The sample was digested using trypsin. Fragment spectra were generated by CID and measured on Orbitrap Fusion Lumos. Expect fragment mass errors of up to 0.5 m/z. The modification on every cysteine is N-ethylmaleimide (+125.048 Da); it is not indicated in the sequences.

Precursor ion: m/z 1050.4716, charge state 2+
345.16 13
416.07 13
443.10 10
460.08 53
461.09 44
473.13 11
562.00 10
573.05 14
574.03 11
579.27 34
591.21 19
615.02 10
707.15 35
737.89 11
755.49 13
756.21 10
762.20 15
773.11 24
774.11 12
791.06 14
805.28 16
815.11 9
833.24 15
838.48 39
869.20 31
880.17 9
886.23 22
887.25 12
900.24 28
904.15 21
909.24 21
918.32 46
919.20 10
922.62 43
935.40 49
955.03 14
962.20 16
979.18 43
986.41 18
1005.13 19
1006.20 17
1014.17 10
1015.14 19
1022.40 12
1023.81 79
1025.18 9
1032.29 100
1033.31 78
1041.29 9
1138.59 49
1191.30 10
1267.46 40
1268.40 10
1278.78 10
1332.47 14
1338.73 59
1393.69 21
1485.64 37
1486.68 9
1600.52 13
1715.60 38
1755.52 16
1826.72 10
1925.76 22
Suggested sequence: AALEN(+0.98)DFAENDAMQYAAVR, probability 0.95
Modifications: deamidation on N5
Explained intensity: 44%
Bond coverage: 17 of 18
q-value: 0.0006
Labelled peaks: 345.16 [y3], 416.07 [y4], 579.27 [y5], 707.15 [y6], 838.48 [y7], 909.24 [y8], 1138.59 [y10], 1267.46 [y11], 1338.73 [y12], 1485.64 [y13], 1600.52 [y14], 1715.60 [y15], 922.62 [y16^2+], 979.18 [y17^2+], 1015.14 [y18^2+], 615.02 [b6], 762.20 [b7], 833.24 [b8], 962.20 [b9], 1191.30 [b11], 1393.69 [b13], 1755.52 [b16], 1826.72 [b17], 1925.76 [b18], 815.11 [b8-18], 805.28 [a8], 1041.29 [p-18^2+], 1268.40 [y11 isotope], 1486.68 [y13 isotope]